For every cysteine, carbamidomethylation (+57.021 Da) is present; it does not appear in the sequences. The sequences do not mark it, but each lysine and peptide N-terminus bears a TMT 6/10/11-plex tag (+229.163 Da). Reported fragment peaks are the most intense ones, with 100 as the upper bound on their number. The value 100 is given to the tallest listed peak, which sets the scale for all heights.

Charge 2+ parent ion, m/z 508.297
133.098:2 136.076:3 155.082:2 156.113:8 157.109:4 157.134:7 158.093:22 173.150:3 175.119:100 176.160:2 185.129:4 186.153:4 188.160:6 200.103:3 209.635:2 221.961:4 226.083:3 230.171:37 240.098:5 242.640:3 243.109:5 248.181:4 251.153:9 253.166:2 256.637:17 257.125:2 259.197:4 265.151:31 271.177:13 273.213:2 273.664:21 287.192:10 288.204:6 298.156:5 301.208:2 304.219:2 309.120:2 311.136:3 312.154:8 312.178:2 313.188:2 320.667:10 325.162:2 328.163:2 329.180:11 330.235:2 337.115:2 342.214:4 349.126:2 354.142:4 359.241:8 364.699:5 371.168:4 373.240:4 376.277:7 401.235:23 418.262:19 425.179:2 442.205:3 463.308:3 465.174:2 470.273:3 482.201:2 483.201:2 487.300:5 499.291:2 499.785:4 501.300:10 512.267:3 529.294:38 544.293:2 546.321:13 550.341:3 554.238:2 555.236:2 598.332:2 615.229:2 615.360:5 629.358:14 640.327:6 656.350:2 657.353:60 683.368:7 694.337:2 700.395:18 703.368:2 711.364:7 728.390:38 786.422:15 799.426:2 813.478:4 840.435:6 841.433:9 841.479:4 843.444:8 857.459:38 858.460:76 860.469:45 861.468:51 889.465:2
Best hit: GNQQALR (confidence 0.99)
Mods: only the fixed ones
Molecular formula: C39[13C]4H75N14[15N]O13
Theoretical neutral mass: 1014.5773 Da
Share of listed intensity explained: 46%
Bonds covered: 6 of 6
Measured neutral mass: 1014.579 Da
Stretches of unproven order: none
Annotation: 175.119 -> y1 +R, 288.204 -> y2 +L, 359.241 -> y3 +A, 487.300 -> y4 +Q, 615.360 -> y5 +Q, 287.192 -> b1 +G, 401.235 -> b2 +N, 529.294 -> b3 +Q, 657.353 -> b4 +Q, 728.390 -> b5 +A, 841.479 -> b6 +L, 157.109 -> y1-H2O, 158.093 -> y1-NH3, 271.177 -> y2-NH3, 342.214 -> y3-NH3, 470.273 -> y4-NH3, 598.332 -> y5-NH3, 512.267 -> b3-NH3, 640.327 -> b4-NH3, 711.364 -> b5-NH3, 259.197 -> a1, 373.240 -> a2, 501.300 -> a3, 629.358 -> a4, 700.395 -> a5, 813.478 -> a6, 499.291 -> precursor-H2O++, 499.785 -> precursor-NH3++, 313.188 -> int(QAL), 328.163 -> int(QQA), 371.168 -> int(NQQ), 442.205 -> int(NQQA), 230.171 -> whole tag

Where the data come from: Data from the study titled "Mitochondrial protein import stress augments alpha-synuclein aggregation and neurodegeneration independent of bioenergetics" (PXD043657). Sample origin: Mus musculus. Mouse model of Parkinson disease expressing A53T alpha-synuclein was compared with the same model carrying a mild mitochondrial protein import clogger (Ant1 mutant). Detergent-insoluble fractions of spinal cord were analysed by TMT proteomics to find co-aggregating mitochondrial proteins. Triton X-100 insoluble spinal cord fraction, EasyPep trypsin/Lys-C digestion, TMT labelling, pooled, high-pH reversed-phase fractionation into 8 fractions, 135 min nanoLC gradient, Orbitrap Fusion Lumos, MS2 at 50k resolution. Sample conditions: material: spinal cord, Triton X-100 insoluble fraction; extract: 0.5% Triton X-100 insoluble fraction. Enzyme: trypsin. What were the spectra measured on? Orbitrap Fusion Lumos.